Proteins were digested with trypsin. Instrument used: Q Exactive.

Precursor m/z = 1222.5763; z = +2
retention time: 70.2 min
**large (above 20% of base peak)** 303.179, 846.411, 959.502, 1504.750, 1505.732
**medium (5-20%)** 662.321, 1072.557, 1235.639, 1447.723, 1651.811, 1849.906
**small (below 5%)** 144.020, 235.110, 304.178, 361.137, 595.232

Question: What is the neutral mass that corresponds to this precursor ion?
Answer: Subtract 1.00728 from the m/z and multiply the result by 2: 2443.138 Da.

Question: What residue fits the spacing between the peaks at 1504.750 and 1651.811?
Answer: They sit 147.061 apart, and that matches phenylalanine (F) (residue mass 147.068).

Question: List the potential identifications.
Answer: AYSGDTPTFGPDYIIPSPFDQR
ID confidence: almost certain, 99%

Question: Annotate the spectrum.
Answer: y(2) at 303.179 | y(5) at 662.321 | y(7) at 846.411 | y(8) at 959.502 | y(9) at 1072.557 | y(10) at 1235.639 | y(12) at 1447.723 | y(13) at 1504.750 | y(14) at 1651.811 | y(16) at 1849.906 | b(2) at 235.110 | b(6) at 595.232 | internal-SGDT at 361.137